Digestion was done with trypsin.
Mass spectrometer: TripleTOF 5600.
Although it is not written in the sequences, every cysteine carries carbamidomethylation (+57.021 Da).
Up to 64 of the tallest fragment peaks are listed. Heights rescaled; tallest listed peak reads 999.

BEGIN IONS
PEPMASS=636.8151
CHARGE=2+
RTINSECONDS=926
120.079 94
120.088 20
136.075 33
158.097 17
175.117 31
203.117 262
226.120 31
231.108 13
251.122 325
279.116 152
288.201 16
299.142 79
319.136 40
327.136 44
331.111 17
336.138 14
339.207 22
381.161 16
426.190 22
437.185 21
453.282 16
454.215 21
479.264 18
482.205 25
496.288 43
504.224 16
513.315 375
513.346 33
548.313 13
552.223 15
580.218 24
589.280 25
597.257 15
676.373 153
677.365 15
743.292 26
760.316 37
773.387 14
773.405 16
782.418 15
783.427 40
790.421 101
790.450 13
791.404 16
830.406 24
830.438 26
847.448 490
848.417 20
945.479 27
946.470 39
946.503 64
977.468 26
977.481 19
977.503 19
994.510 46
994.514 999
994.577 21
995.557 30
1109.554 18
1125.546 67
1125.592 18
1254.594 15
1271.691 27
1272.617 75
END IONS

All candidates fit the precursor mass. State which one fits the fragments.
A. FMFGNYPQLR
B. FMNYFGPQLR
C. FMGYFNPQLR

(A)
Matching b and y ions: 12 for A, 7 for B and 8 for C.

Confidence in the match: almost certain, 99%
Peak identities:
immonium F: 120.079
immonium Y: 136.075
y1: 175.117
internal PQ: 226.120
a2: 251.122
b2: 279.116
y2: 288.201
internal MFG: 336.138
b3: 426.190
internal FGNY: 482.205
y4-NH3: 496.288
y4: 513.315
b5-NH3: 580.218
b5: 597.257
y5: 676.373
b6-NH3: 743.292
b6: 760.316
y6-NH3: 773.387
y6: 790.421
y7-NH3: 830.406
y7: 847.448
y8-NH3: 977.481
y8: 994.510
y9: 1125.546
parent: 1272.617